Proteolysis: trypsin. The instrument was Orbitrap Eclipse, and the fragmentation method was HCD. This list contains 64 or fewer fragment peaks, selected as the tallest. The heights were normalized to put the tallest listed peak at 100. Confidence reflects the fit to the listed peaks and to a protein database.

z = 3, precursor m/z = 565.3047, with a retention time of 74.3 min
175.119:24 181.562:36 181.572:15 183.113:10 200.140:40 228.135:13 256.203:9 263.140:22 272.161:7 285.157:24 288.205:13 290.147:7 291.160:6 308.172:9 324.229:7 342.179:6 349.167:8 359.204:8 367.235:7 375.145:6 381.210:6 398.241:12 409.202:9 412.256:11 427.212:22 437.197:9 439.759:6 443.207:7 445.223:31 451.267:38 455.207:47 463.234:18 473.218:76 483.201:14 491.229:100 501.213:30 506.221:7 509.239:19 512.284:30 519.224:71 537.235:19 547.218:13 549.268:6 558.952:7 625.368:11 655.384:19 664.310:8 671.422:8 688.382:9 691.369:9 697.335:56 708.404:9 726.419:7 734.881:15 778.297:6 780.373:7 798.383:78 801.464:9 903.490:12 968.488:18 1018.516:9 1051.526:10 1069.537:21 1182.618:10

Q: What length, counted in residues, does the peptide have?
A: Number of residues: 13.

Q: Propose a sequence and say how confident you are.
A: NLNK(ac)ITK(ac)TMDYLR
Match probability: 90%

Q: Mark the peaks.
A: 175.119 -> y1, 200.140 -> a2, 228.135 -> b2, 288.205 -> y2, 342.179 -> b3, 398.241 -> int. LNK(ac), 439.759 -> b7-H2O 2+, 451.267 -> y3, 512.284 -> b4, 549.268 -> y4-NH3, 625.368 -> b5, 697.335 -> y5, 708.404 -> b6-H2O, 726.419 -> b6, 780.373 -> y6-H2O, 798.383 -> y6, 968.488 -> y7, 1051.526 -> y8-H2O, 1069.537 -> y8, 1182.618 -> y9

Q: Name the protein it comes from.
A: Protein ERP4 (ERP4, Q12450), residues 144 to 156.

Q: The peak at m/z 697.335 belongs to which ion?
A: Identity of m/z 697.335: y5 - the last 5 residues (MDYLR), charge 1+.

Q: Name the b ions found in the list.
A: b2, b3, b4, b5 and b6.

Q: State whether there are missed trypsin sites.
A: It has none.